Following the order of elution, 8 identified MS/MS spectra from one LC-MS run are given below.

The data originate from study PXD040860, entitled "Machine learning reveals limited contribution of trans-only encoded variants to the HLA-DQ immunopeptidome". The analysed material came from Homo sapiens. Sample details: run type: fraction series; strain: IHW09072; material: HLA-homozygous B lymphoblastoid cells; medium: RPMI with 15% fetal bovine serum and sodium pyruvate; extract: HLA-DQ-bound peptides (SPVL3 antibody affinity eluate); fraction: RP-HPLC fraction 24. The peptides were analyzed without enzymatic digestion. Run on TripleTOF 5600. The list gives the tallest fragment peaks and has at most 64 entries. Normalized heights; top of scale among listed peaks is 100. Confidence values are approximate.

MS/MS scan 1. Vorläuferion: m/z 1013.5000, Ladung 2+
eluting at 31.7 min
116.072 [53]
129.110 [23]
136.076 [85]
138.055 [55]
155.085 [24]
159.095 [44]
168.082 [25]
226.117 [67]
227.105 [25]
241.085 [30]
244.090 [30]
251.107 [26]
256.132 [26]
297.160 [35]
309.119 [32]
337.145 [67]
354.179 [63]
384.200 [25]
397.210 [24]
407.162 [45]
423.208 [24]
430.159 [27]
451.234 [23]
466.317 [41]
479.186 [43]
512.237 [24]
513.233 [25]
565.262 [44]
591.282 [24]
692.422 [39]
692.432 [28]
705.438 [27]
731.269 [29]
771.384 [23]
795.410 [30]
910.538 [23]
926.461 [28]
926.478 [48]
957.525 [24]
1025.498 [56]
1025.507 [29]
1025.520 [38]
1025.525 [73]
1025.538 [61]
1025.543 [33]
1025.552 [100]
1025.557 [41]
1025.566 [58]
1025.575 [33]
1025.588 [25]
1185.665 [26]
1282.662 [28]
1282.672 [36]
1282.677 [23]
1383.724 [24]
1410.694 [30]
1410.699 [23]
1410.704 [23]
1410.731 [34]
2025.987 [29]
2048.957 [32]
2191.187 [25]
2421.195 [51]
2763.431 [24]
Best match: VPRLPEFADWAQEQGDAP
Assignment confidence: 0.90
Fragment annotation:
116.072 [53] = y1
129.110 [23] = n/a
136.076 [85] = n/a
138.055 [55] = n/a
155.085 [24] = n/a
159.095 [44] = immonium W
168.082 [25] = n/a
226.117 [67] = n/a
227.105 [25] = n/a
241.085 [30] = n/a
244.090 [30] = n/a
251.107 [26] = n/a
256.132 [26] = n/a
297.160 [35] = n/a
309.119 [32] = n/a
337.145 [67] = n/a
354.179 [63] = n/a
384.200 [25] = n/a
397.210 [24] = n/a
407.162 [45] = n/a
423.208 [24] = n/a
430.159 [27] = n/a
451.234 [23] = n/a
466.317 [41] = b4
479.186 [43] = n/a
512.237 [24] = n/a
513.233 [25] = n/a
565.262 [44] = n/a
591.282 [24] = n/a
692.422 [39] = b6
692.432 [28] = n/a
705.438 [27] = n/a
731.269 [29] = n/a
771.384 [23] = n/a
795.410 [30] = n/a
910.538 [23] = b8
926.461 [28] = n/a
926.478 [48] = n/a
957.525 [24] = n/a
1025.498 [56] = n/a
1025.507 [29] = n/a
1025.520 [38] = n/a
1025.525 [73] = n/a
1025.538 [61] = n/a
1025.543 [33] = b9
1025.552 [100] = n/a
1025.557 [41] = n/a
1025.566 [58] = n/a
1025.575 [33] = n/a
1025.588 [25] = n/a
1185.665 [26] = n/a
1282.662 [28] = b11
1282.672 [36] = n/a
1282.677 [23] = n/a
1383.724 [24] = n/a
1410.694 [30] = n/a
1410.699 [23] = n/a
1410.704 [23] = b12
1410.731 [34] = n/a
2025.987 [29] = prec
2048.957 [32] = n/a
2191.187 [25] = n/a
2421.195 [51] = n/a
2763.431 [24] = n/a

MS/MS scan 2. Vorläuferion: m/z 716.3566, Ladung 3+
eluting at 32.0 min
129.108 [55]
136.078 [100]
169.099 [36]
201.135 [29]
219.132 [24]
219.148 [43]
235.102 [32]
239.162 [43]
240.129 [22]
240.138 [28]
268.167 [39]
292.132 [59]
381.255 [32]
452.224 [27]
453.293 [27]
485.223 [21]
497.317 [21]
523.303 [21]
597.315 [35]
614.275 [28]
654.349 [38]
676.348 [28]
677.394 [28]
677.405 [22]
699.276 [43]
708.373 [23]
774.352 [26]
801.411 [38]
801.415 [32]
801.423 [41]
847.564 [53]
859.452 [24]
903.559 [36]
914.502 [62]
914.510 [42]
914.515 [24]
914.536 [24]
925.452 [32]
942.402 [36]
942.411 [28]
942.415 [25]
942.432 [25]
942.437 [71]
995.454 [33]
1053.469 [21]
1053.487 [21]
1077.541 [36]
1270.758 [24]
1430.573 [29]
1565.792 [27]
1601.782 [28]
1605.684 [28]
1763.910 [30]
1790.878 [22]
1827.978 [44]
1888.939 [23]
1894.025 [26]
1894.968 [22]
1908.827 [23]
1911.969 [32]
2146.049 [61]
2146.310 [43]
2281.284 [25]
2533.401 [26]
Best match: APAVISDFIYQGASLHNQTD
Assignment confidence: 0.90
Fragment annotation:
129.108 [55] = n/a
136.078 [100] = immonium Y
169.099 [36] = b2
201.135 [29] = n/a
219.132 [24] = n/a
219.148 [43] = n/a
235.102 [32] = n/a
239.162 [43] = n/a
240.129 [22] = n/a
240.138 [28] = b3
268.167 [39] = internal PAV
292.132 [59] = n/a
381.255 [32] = internal PAVI
452.224 [27] = internal SLHN
453.293 [27] = n/a
485.223 [21] = n/a
497.317 [21] = n/a
523.303 [21] = n/a
597.315 [35] = n/a
614.275 [28] = y5
654.349 [38] = b7
676.348 [28] = n/a
677.394 [28] = n/a
677.405 [22] = n/a
699.276 [43] = n/a
708.373 [23] = n/a
774.352 [26] = n/a
801.411 [38] = n/a
801.415 [32] = b8
801.423 [41] = n/a
847.564 [53] = n/a
859.452 [24] = n/a
903.559 [36] = n/a
914.502 [62] = b9
914.510 [42] = n/a
914.515 [24] = n/a
914.536 [24] = n/a
925.452 [32] = n/a
942.402 [36] = n/a
942.411 [28] = n/a
942.415 [25] = n/a
942.432 [25] = y9
942.437 [71] = n/a
995.454 [33] = n/a
1053.469 [21] = y10-17
1053.487 [21] = n/a
1077.541 [36] = b10
1270.758 [24] = n/a
1430.573 [29] = n/a
1565.792 [27] = n/a
1601.782 [28] = n/a
1605.684 [28] = n/a
1763.910 [30] = n/a
1790.878 [22] = y16-18
1827.978 [44] = n/a
1888.939 [23] = n/a
1894.025 [26] = n/a
1894.968 [22] = b18-18
1908.827 [23] = n/a
1911.969 [32] = n/a
2146.049 [61] = n/a
2146.310 [43] = n/a
2281.284 [25] = n/a
2533.401 [26] = n/a

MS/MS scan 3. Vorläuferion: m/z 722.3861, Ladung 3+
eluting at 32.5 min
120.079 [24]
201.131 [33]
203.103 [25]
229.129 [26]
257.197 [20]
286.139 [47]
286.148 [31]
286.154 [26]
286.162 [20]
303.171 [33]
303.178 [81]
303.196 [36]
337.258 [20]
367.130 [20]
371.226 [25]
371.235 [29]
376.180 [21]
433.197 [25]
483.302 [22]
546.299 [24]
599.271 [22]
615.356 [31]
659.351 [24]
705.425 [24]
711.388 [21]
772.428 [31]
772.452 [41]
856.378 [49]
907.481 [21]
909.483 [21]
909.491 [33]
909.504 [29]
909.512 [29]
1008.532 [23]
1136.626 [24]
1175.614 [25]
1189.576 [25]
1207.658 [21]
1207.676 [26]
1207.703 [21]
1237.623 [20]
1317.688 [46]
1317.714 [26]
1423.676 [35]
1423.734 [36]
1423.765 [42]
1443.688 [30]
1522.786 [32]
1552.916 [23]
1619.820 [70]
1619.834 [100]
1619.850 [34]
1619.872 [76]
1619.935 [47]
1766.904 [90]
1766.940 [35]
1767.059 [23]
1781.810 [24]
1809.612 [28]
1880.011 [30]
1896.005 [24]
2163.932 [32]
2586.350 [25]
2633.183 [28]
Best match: LDGLFPVSEAQVHLALGDQR
Assignment confidence: 0.99
Fragment annotation:
120.079 [24] = immonium F
201.131 [33] = n/a
203.103 [25] = n/a
229.129 [26] = n/a
257.197 [20] = n/a
286.139 [47] = b3
286.148 [31] = y2-17
286.154 [26] = n/a
286.162 [20] = n/a
303.171 [33] = n/a
303.178 [81] = y2
303.196 [36] = n/a
337.258 [20] = n/a
367.130 [20] = n/a
371.226 [25] = n/a
371.235 [29] = n/a
376.180 [21] = n/a
433.197 [25] = n/a
483.302 [22] = n/a
546.299 [24] = b5
599.271 [22] = n/a
615.356 [31] = n/a
659.351 [24] = y6
705.425 [24] = n/a
711.388 [21] = n/a
772.428 [31] = y7
772.452 [41] = n/a
856.378 [49] = n/a
907.481 [21] = n/a
909.483 [21] = n/a
909.491 [33] = y8
909.504 [29] = n/a
909.512 [29] = n/a
1008.532 [23] = n/a
1136.626 [24] = y10
1175.614 [25] = n/a
1189.576 [25] = n/a
1207.658 [21] = y11
1207.676 [26] = n/a
1207.703 [21] = n/a
1237.623 [20] = n/a
1317.688 [46] = n/a
1317.714 [26] = n/a
1423.676 [35] = n/a
1423.734 [36] = y13
1423.765 [42] = n/a
1443.688 [30] = n/a
1522.786 [32] = y14
1552.916 [23] = n/a
1619.820 [70] = n/a
1619.834 [100] = n/a
1619.850 [34] = y15
1619.872 [76] = n/a
1619.935 [47] = n/a
1766.904 [90] = y16
1766.940 [35] = n/a
1767.059 [23] = n/a
1781.810 [24] = n/a
1809.612 [28] = n/a
1880.011 [30] = y17
1896.005 [24] = n/a
2163.932 [32] = n/a
2586.350 [25] = n/a
2633.183 [28] = n/a

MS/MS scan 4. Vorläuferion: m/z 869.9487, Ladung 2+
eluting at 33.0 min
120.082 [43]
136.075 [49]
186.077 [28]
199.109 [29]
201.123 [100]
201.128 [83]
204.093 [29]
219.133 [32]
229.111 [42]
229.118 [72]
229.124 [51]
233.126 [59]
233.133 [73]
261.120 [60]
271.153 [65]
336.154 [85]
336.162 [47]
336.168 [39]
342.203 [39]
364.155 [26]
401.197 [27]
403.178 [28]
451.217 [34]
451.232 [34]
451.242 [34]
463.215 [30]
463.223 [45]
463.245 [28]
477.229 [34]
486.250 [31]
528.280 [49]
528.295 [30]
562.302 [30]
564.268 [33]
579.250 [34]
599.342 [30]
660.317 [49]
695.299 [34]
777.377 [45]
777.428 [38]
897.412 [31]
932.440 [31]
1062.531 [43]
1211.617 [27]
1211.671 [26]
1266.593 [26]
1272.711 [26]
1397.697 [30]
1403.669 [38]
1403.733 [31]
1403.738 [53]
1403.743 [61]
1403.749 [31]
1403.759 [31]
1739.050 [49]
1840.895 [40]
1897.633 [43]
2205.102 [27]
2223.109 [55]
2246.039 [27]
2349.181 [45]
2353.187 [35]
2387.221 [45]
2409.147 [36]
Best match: DIIWVNTPEHVVPYG
Assignment confidence: 0.90
Fragment annotation:
120.082 [43] = n/a
136.075 [49] = immonium Y
186.077 [28] = n/a
199.109 [29] = n/a
201.123 [100] = a2
201.128 [83] = n/a
204.093 [29] = n/a
219.133 [32] = n/a
229.111 [42] = n/a
229.118 [72] = b2
229.124 [51] = n/a
233.126 [59] = n/a
233.133 [73] = n/a
261.120 [60] = n/a
271.153 [65] = n/a
336.154 [85] = y3
336.162 [47] = n/a
336.168 [39] = n/a
342.203 [39] = b3
364.155 [26] = n/a
401.197 [27] = n/a
403.178 [28] = n/a
451.217 [34] = n/a
451.232 [34] = n/a
451.242 [34] = n/a
463.215 [30] = n/a
463.223 [45] = n/a
463.245 [28] = n/a
477.229 [34] = n/a
486.250 [31] = n/a
528.280 [49] = b4
528.295 [30] = n/a
562.302 [30] = n/a
564.268 [33] = n/a
579.250 [34] = n/a
599.342 [30] = n/a
660.317 [49] = n/a
695.299 [34] = n/a
777.377 [45] = n/a
777.428 [38] = n/a
897.412 [31] = n/a
932.440 [31] = n/a
1062.531 [43] = n/a
1211.617 [27] = y11
1211.671 [26] = n/a
1266.593 [26] = n/a
1272.711 [26] = n/a
1397.697 [30] = y12
1403.669 [38] = n/a
1403.733 [31] = b12
1403.738 [53] = n/a
1403.743 [61] = n/a
1403.749 [31] = n/a
1403.759 [31] = n/a
1739.050 [49] = n/a
1840.895 [40] = n/a
1897.633 [43] = n/a
2205.102 [27] = n/a
2223.109 [55] = n/a
2246.039 [27] = n/a
2349.181 [45] = n/a
2353.187 [35] = n/a
2387.221 [45] = n/a
2409.147 [36] = n/a

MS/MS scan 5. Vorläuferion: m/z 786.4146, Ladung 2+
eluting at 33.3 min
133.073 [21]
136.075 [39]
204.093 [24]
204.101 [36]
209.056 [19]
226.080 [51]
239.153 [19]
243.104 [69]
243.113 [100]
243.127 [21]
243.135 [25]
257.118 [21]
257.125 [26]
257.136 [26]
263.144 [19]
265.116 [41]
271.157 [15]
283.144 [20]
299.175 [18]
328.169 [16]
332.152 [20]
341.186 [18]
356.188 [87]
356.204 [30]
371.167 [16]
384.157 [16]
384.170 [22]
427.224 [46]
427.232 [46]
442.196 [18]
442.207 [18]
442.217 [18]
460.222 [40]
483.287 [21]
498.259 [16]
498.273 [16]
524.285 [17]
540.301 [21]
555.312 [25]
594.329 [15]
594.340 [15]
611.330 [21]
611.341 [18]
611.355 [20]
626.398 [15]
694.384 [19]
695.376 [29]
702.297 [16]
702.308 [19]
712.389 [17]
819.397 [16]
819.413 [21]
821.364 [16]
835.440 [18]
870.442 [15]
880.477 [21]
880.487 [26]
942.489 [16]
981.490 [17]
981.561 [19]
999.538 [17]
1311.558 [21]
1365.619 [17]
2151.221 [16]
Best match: NQLALATWTIQGAAN
Assignment confidence: 0.99
Fragment annotation:
133.073 [21] = n/a
136.075 [39] = n/a
204.093 [24] = n/a
204.101 [36] = y2
209.056 [19] = n/a
226.080 [51] = b2-17
239.153 [19] = n/a
243.104 [69] = n/a
243.113 [100] = b2
243.127 [21] = n/a
243.135 [25] = n/a
257.118 [21] = n/a
257.125 [26] = y3-18
257.136 [26] = n/a
263.144 [19] = n/a
265.116 [41] = n/a
271.157 [15] = n/a
283.144 [20] = n/a
299.175 [18] = internal IQG
328.169 [16] = internal QGAA
332.152 [20] = y4
341.186 [18] = n/a
356.188 [87] = b3
356.204 [30] = n/a
371.167 [16] = n/a
384.157 [16] = n/a
384.170 [22] = n/a
427.224 [46] = n/a
427.232 [46] = b4
442.196 [18] = n/a
442.207 [18] = n/a
442.217 [18] = n/a
460.222 [40] = y5
483.287 [21] = n/a
498.259 [16] = n/a
498.273 [16] = n/a
524.285 [17] = n/a
540.301 [21] = b5
555.312 [25] = n/a
594.329 [15] = b6-17
594.340 [15] = n/a
611.330 [21] = n/a
611.341 [18] = n/a
611.355 [20] = b6
626.398 [15] = n/a
694.384 [19] = b7-18
695.376 [29] = b7-17
702.297 [16] = n/a
702.308 [19] = n/a
712.389 [17] = b7
819.397 [16] = n/a
819.413 [21] = n/a
821.364 [16] = n/a
835.440 [18] = n/a
870.442 [15] = n/a
880.477 [21] = b8-18
880.487 [26] = n/a
942.489 [16] = n/a
981.490 [17] = b9-18
981.561 [19] = n/a
999.538 [17] = b9
1311.558 [21] = n/a
1365.619 [17] = n/a
2151.221 [16] = n/a

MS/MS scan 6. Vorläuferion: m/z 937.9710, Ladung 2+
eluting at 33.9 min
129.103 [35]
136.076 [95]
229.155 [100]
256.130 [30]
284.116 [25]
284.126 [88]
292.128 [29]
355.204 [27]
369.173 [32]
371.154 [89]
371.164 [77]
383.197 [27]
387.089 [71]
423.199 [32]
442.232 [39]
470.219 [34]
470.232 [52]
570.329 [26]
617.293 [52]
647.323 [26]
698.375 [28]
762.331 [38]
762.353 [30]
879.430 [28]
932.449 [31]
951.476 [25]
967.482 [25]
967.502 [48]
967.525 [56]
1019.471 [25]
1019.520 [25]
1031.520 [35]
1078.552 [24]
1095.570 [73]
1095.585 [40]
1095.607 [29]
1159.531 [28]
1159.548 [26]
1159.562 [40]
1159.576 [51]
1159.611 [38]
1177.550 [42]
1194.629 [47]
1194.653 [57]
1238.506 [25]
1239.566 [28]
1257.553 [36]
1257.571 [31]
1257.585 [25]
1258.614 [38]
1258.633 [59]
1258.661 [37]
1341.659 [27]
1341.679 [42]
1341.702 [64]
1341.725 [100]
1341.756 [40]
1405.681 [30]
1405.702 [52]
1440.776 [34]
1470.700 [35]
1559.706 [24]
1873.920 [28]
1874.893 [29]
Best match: SPADVFVQWM[Oxidation]QRGQPL
Assignment confidence: 0.98
Fragment annotation:
129.103 [35] = n/a
136.076 [95] = n/a
229.155 [100] = y2
256.130 [30] = b3
284.116 [25] = n/a
284.126 [88] = internal PAD
292.128 [29] = n/a
355.204 [27] = n/a
369.173 [32] = n/a
371.154 [89] = b4
371.164 [77] = n/a
383.197 [27] = internal PADV
387.089 [71] = n/a
423.199 [32] = n/a
442.232 [39] = a5
470.219 [34] = b5
470.232 [52] = n/a
570.329 [26] = y5
617.293 [52] = b6
647.323 [26] = n/a
698.375 [28] = y6
762.331 [38] = n/a
762.353 [30] = n/a
879.430 [28] = n/a
932.449 [31] = n/a
951.476 [25] = n/a
967.482 [25] = n/a
967.502 [48] = y8-64
967.525 [56] = n/a
1019.471 [25] = n/a
1019.520 [25] = n/a
1031.520 [35] = y8
1078.552 [24] = n/a
1095.570 [73] = y9-64
1095.585 [40] = n/a
1095.607 [29] = n/a
1159.531 [28] = b10-18
1159.548 [26] = n/a
1159.562 [40] = y9
1159.576 [51] = n/a
1159.611 [38] = n/a
1177.550 [42] = b10
1194.629 [47] = y10-64
1194.653 [57] = n/a
1238.506 [25] = n/a
1239.566 [28] = n/a
1257.553 [36] = n/a
1257.571 [31] = n/a
1257.585 [25] = n/a
1258.614 [38] = n/a
1258.633 [59] = y10
1258.661 [37] = n/a
1341.659 [27] = n/a
1341.679 [42] = n/a
1341.702 [64] = y11-64
1341.725 [100] = n/a
1341.756 [40] = n/a
1405.681 [30] = n/a
1405.702 [52] = y11
1440.776 [34] = y12-64
1470.700 [35] = n/a
1559.706 [24] = n/a
1873.920 [28] = n/a
1874.893 [29] = n/a

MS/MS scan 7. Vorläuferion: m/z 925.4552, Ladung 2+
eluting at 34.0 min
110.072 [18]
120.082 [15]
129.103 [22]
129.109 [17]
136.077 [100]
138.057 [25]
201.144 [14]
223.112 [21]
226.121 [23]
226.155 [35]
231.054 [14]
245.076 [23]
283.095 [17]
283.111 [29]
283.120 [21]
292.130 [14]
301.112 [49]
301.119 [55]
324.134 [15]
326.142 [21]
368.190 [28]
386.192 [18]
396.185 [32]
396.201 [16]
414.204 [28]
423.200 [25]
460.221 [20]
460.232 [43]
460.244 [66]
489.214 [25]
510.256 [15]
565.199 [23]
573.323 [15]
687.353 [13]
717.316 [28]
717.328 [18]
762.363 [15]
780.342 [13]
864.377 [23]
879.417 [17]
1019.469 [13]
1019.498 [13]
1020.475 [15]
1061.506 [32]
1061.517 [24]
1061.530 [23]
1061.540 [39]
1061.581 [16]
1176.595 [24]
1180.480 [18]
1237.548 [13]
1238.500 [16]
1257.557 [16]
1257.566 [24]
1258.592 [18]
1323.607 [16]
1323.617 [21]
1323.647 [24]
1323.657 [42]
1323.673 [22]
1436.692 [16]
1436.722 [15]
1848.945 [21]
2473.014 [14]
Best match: EGNLIFDPNNYLPKES
Assignment confidence: 0.90
Fragment annotation:
110.072 [18] = n/a
120.082 [15] = immonium F
129.103 [22] = n/a
129.109 [17] = n/a
136.077 [100] = immonium Y
138.057 [25] = n/a
201.144 [14] = n/a
223.112 [21] = n/a
226.121 [23] = n/a
226.155 [35] = n/a
231.054 [14] = n/a
245.076 [23] = n/a
283.095 [17] = n/a
283.111 [29] = b3-18
283.120 [21] = n/a
292.130 [14] = n/a
301.112 [49] = b3
301.119 [55] = n/a
324.134 [15] = n/a
326.142 [21] = internal PNN
368.190 [28] = n/a
386.192 [18] = n/a
396.185 [32] = b4-18
396.201 [16] = n/a
414.204 [28] = b4
423.200 [25] = n/a
460.221 [20] = n/a
460.232 [43] = n/a
460.244 [66] = y4
489.214 [25] = internal PNNY
510.256 [15] = b5-17
565.199 [23] = n/a
573.323 [15] = y5
687.353 [13] = n/a
717.316 [28] = n/a
717.328 [18] = n/a
762.363 [15] = n/a
780.342 [13] = n/a
864.377 [23] = n/a
879.417 [17] = n/a
1019.469 [13] = n/a
1019.498 [13] = n/a
1020.475 [15] = n/a
1061.506 [32] = n/a
1061.517 [24] = n/a
1061.530 [23] = y9
1061.540 [39] = n/a
1061.581 [16] = n/a
1176.595 [24] = y10
1180.480 [18] = n/a
1237.548 [13] = n/a
1238.500 [16] = n/a
1257.557 [16] = n/a
1257.566 [24] = n/a
1258.592 [18] = n/a
1323.607 [16] = n/a
1323.617 [21] = y11
1323.647 [24] = n/a
1323.657 [42] = n/a
1323.673 [22] = n/a
1436.692 [16] = y12
1436.722 [15] = n/a
1848.945 [21] = n/a
2473.014 [14] = n/a

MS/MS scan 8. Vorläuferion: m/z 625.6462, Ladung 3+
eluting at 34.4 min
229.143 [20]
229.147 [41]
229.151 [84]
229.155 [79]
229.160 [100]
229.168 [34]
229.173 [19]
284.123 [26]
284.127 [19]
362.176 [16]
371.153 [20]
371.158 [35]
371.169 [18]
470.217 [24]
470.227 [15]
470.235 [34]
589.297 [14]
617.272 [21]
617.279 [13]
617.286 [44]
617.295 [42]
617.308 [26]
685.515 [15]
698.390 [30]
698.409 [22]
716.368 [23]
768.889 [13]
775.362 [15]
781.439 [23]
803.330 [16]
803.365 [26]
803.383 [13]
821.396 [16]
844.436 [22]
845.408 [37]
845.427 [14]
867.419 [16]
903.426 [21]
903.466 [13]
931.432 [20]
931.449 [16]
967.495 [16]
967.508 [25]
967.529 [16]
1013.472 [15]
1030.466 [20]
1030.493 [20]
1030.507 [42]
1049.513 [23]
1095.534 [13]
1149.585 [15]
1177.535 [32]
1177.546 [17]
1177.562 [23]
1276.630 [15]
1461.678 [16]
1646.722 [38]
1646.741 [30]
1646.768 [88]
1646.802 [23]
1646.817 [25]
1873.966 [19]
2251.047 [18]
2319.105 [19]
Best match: SPADVFVQWM[Oxidation]QRGQPL
Assignment confidence: 0.99
Fragment annotation:
229.143 [20] = n/a
229.147 [41] = n/a
229.151 [84] = n/a
229.155 [79] = y2
229.160 [100] = n/a
229.168 [34] = n/a
229.173 [19] = n/a
284.123 [26] = internal PAD
284.127 [19] = n/a
362.176 [16] = internal DVF
371.153 [20] = n/a
371.158 [35] = b4
371.169 [18] = n/a
470.217 [24] = n/a
470.227 [15] = b5
470.235 [34] = n/a
589.297 [14] = a6
617.272 [21] = n/a
617.279 [13] = n/a
617.286 [44] = n/a
617.295 [42] = b6
617.308 [26] = n/a
685.515 [15] = n/a
698.390 [30] = y6
698.409 [22] = n/a
716.368 [23] = b7
768.889 [13] = n/a
775.362 [15] = n/a
781.439 [23] = y7-64
803.330 [16] = n/a
803.365 [26] = n/a
803.383 [13] = n/a
821.396 [16] = n/a
844.436 [22] = b8
845.408 [37] = n/a
845.427 [14] = y7
867.419 [16] = n/a
903.426 [21] = n/a
903.466 [13] = n/a
931.432 [20] = n/a
931.449 [16] = n/a
967.495 [16] = n/a
967.508 [25] = y8-64
967.529 [16] = n/a
1013.472 [15] = b9-17
1030.466 [20] = n/a
1030.493 [20] = b9
1030.507 [42] = n/a
1049.513 [23] = n/a
1095.534 [13] = n/a
1149.585 [15] = n/a
1177.535 [32] = b10
1177.546 [17] = n/a
1177.562 [23] = n/a
1276.630 [15] = n/a
1461.678 [16] = b12
1646.722 [38] = n/a
1646.741 [30] = n/a
1646.768 [88] = b14
1646.802 [23] = n/a
1646.817 [25] = n/a
1873.966 [19] = n/a
2251.047 [18] = n/a
2319.105 [19] = n/a